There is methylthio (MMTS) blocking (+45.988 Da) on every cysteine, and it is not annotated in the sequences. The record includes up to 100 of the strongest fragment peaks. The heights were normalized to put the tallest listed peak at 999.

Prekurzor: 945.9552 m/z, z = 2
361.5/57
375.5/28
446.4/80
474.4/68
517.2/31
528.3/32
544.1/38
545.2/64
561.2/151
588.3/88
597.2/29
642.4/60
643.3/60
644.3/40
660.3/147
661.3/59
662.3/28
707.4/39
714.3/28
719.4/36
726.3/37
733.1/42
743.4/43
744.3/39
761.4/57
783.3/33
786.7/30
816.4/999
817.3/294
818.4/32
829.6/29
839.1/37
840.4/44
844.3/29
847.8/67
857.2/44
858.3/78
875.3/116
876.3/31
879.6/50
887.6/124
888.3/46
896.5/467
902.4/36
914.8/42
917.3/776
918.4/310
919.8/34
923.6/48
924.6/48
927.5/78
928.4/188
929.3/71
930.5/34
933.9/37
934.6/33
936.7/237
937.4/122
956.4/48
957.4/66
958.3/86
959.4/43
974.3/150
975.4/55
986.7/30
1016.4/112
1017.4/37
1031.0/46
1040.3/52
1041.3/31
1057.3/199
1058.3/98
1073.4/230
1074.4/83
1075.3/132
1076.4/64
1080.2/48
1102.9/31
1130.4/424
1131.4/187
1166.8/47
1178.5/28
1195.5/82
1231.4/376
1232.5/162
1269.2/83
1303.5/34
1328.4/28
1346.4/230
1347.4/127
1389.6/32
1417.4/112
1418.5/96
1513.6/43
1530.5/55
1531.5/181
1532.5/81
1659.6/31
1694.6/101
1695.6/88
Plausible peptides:
#1 VPYNADTGGVTPMNIEGR	almost certain
Modifications: none
Intensity explained: 72%
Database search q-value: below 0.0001
Protein match: NADH dehydrogenase [ubiquinone] 1 beta subcomplex subunit 6 (BEMITA_LOCUS10180, A0A9P0AFB3)
Location: 5-22
Organism: Bemisia tabaci
Fragment annotation:
* 517.2 = a(5)
* 545.2 = b(5)
* 588.3 = y(5)
* 660.3 = b(6)
* 661.3 = b(6) isotope
* 733.1 = a(7)
* 761.4 = b(7)
* 816.4 = y(7)
* 817.3 = y(7) isotope
* 847.8 = y(16)++
* 857.2 = b(9)-H2O
* 858.3 = b(9)-NH3
* 875.3 = b(9)
* 876.3 = b(9) isotope
* 896.5 = y(17)++
* 917.3 = y(8)
* 918.4 = y(8) isotope
* 936.7 = precursor-H2O++
* 956.4 = b(10)-H2O
* 957.4 = b(10)-NH3
* 974.3 = b(10)
* 975.4 = b(10) isotope
* 1016.4 = y(9)
* 1017.4 = y(9) isotope
* 1057.3 = b(11)-H2O
* 1058.3 = b(11)-H2O isotope
* 1073.4 = y(10)
* 1074.4 = y(10) isotope
* 1075.3 = b(11)
* 1076.4 = b(11) isotope
* 1130.4 = y(11)
* 1131.4 = y(11) isotope
* 1231.4 = y(12)
* 1232.5 = y(12) isotope
* 1303.5 = b(13)
* 1346.4 = y(13)
* 1347.4 = y(13) isotope
* 1417.4 = y(14) or b(14)
* 1530.5 = b(15)
* 1531.5 = y(15)
* 1532.5 = y(15) isotope
* 1659.6 = b(16)
* 1694.6 = y(16)
* 1695.6 = y(16) isotope

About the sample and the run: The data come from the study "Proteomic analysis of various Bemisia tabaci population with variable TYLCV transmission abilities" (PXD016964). Species: Bemisia tabaci. Experimental condition: material: whole adult insects; medium: cotton seedlings. The digestion used trypsin. Mass spectrometer: LTQ Orbitrap Velos. Fragment m/z values are accurate only to about 0.5.